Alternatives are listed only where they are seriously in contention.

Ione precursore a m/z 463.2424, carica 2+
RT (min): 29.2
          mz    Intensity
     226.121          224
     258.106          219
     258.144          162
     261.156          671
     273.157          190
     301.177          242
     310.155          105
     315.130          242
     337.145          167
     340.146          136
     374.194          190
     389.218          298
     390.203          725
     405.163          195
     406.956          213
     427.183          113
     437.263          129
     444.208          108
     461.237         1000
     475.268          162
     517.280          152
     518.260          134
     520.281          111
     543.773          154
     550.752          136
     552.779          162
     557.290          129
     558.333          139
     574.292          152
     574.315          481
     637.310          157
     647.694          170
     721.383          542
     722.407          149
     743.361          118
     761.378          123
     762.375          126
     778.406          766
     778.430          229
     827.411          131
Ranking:
#1 FGFIAENK [0.99]
Modified residues: none
Precursor mass error: -0.3 ppm
Explained intensity: 52%
Bonds covered: 6 of 7
Source protein: Hydantoinase/oxoprolinase family protein (BruAb2_0548, Q578G9)
Organism: Brucella abortus
Neutral mass: 924.470 Da
Peak identities: 261.16 [y2], 390.20 [y3], 461.24 [y4], 574.32 [y5], 721.38 [y6], 778.41 [y7], 444.21 [y4-NH3], 557.29 [y5-NH3], 761.38 [y7-NH3], 315.13 [int(AEN)], 389.22 [int(GFIA)]

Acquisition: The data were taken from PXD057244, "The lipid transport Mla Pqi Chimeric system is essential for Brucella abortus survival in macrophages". The sample was prepared from Brucella abortus. Sample conditions: material: cell lysate; extract: Strep-tag affinity pull-down of MpcA (MagStrep XT beads). Digestion of the proteins employed trypsin. Mass spectrometer used: timsTOF Pro.